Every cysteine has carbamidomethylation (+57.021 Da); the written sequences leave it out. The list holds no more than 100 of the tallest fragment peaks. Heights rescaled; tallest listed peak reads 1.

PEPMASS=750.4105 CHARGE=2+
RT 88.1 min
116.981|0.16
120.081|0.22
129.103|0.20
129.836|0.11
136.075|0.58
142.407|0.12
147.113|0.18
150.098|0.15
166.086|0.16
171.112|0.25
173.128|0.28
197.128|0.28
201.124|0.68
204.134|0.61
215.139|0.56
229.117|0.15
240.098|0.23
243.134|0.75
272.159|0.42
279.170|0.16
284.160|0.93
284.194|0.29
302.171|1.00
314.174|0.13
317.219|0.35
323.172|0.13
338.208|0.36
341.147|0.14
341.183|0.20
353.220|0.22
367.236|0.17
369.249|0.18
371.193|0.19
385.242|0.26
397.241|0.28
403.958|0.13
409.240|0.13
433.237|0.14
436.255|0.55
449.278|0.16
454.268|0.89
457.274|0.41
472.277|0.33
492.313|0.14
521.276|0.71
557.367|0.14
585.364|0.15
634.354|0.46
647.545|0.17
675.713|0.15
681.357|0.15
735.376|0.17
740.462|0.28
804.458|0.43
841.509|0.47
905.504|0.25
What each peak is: y1 +K 147.11 | y2 +G 204.13 | y3 +I 317.22 | y5 +GM(ox) 521.28 | y6 +L 634.35 | y8 +GL 804.46 | y9 +T 905.50 | b3 +(pyro)-QIL 338.21 | y1-H2O 129.10 | y5-CH4SO 457.27 | y8-CH4SO 740.46 | y9-CH4SO 841.51 | b7-H2O 735.38 | a2 197.13 | internal TGL 272.16 | internal LEQ 371.19 | internal TGLL 385.24
Likeliest peptide: (pyro)-QILEQTGLLGM(ox)IGK
Probability correct: 0.99
Elemental formula: C66H114N16O21S; Calculated mass: 1498.8065 Da; Precursor error: -0.0 ppm; Share of listed intensity explained: 34%; Bond coverage: 8 of 13; Precursor neutral mass: 1498.806 Da; Stretches of unproven order: Q1-L3, E4-Q5, G7-L8, G10-M11

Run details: The digestion used trypsin. Instrument used: Q Exactive. Fragmentation used: HCD.